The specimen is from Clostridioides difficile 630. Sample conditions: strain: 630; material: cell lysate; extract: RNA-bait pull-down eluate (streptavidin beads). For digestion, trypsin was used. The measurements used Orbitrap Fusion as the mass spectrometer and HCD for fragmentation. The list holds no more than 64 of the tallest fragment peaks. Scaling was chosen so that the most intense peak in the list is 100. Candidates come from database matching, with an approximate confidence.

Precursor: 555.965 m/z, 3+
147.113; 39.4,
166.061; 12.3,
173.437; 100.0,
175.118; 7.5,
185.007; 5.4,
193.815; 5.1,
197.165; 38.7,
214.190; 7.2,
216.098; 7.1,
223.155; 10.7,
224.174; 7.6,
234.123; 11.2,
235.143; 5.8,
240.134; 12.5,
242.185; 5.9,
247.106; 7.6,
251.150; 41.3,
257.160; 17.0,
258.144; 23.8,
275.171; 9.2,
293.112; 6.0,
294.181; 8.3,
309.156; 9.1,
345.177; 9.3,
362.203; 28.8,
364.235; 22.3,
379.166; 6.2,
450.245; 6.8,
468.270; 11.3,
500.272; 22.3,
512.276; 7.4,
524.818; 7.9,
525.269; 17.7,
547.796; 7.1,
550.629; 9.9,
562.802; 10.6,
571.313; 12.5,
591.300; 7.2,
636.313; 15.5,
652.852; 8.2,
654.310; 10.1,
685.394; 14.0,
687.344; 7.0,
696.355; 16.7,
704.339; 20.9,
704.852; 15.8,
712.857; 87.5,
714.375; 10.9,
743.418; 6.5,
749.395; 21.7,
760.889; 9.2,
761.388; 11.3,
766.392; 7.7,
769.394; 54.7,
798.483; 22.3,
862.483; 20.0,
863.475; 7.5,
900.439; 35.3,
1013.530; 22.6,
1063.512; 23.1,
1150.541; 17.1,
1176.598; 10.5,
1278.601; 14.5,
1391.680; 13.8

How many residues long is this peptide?
Residues: 14.

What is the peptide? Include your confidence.
1. KIGETDRVLEYSQK 0.99

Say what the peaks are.
147.113 y1
214.190 a2
224.174 b2-H2O
242.185 b2
257.160 y2-H2O
258.144 y2-NH3
275.171 y2
345.177 y3-NH3
362.203 y3
450.245 b8++
512.276 b5-NH3
525.269 y4
562.802 b10-NH3++
571.313 b10++
652.852 b11++
654.310 y5
687.344 b12-H2O++
696.355 b12++
704.339 y12-NH3++
712.857 y12++
749.395 y6-H2O
760.889 y13-NH3++
761.388 y13-NH3++ iso1
769.394 y13++

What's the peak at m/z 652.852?
The ion observed at m/z 652.852 is b11++. It represents the first 11 residues (KIGETDRVLEY), charge 2+.

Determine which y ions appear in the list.
y1, y2, y3, y4, y5, y12 and y13.

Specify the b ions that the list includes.
b2, b8, b10, b11 and b12.